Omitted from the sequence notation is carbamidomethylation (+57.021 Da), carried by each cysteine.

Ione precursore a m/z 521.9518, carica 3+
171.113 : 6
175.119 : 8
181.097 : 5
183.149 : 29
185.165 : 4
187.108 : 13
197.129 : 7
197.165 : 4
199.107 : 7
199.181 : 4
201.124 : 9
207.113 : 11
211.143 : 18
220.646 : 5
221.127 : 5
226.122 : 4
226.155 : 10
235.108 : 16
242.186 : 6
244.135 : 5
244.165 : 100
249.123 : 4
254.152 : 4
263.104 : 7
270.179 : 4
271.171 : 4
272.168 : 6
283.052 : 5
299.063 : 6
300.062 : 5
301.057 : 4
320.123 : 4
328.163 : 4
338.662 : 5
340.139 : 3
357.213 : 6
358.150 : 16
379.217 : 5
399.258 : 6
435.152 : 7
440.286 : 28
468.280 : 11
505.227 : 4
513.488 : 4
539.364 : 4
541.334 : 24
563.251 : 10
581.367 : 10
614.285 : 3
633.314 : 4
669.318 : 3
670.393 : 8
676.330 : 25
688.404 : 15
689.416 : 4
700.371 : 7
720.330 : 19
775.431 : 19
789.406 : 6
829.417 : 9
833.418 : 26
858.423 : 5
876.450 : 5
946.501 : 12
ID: LKDFGDLSFTPVPK [99%]
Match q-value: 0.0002 | Protein: Arginase (ARG2, M3Y6W2) | Precursor neutral mass: 1562.834 Da | Stretches of unproven order: L1-K2, F4-D6, P11-V12, P13-K14
Peak identities: {"171.113": "internal-TP-28", "181.097": "internal-TP-18", "197.129": "internal-PV", "199.107": "internal-TP", "201.124": "internal-LS", "207.113": "internal-SF-28", "220.646": "y4^2+", "221.127": "internal-FT-28", "226.155": "y2-18", "235.108": "internal-SF", "242.186": "b2", "244.135": "b4-17^2+", "244.165": "y2", "249.123": "internal-FT", "263.104": "internal-DF", "271.171": "y5^2+", "320.123": "internal-DFG", "338.662": "b6^2+", "357.213": "b3", "379.217": "y7-18^2+", "435.152": "internal-DFGD", "440.286": "y4", "541.334": "y5", "670.393": "y6-18", "676.330": "b6", "688.404": "y6", "700.371": "b13-18^2+", "775.431": "y7", "789.406": "b7", "858.423": "b8-18", "876.450": "b8"}

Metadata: Biological source: Mustela nigripes. Semen from wild and captive black-footed ferrets kept on different diets (wild prairie dog diet, control horsemeat diet, vitamin E supplemented diet, carcass diet) was profiled by proteomics and transcriptomics to explore links between diet, captivity and fertility. For proteomics, semen from animals of the same diet group was pooled because protein amounts were small. Experimental condition: material: semen (pooled by diet group); method: C18 nanoLC 60 min, Orbitrap Exploris 480, data-dependent acquisition. Protease used: trypsin.